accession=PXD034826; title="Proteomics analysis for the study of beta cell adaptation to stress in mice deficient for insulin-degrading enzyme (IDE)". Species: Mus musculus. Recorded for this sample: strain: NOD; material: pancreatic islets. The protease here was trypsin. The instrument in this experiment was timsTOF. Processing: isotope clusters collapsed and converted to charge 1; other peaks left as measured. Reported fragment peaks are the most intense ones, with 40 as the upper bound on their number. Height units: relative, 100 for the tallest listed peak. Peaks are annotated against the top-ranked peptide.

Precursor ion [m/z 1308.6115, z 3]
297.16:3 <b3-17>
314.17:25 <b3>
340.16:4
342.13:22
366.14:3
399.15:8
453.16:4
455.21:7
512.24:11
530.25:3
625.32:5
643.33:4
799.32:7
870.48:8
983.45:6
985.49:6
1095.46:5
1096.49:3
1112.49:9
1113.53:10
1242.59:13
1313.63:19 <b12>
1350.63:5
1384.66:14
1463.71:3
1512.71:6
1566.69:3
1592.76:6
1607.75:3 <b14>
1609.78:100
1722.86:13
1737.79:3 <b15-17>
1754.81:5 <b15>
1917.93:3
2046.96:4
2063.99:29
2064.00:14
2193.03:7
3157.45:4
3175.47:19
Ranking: {"NKAISLPEC(+57.02)ATQM(+15.99)FFFFGLGGNNC(+57.02)FILSAMSYDR at M+1": "55%", "another sequence or form": "45%"}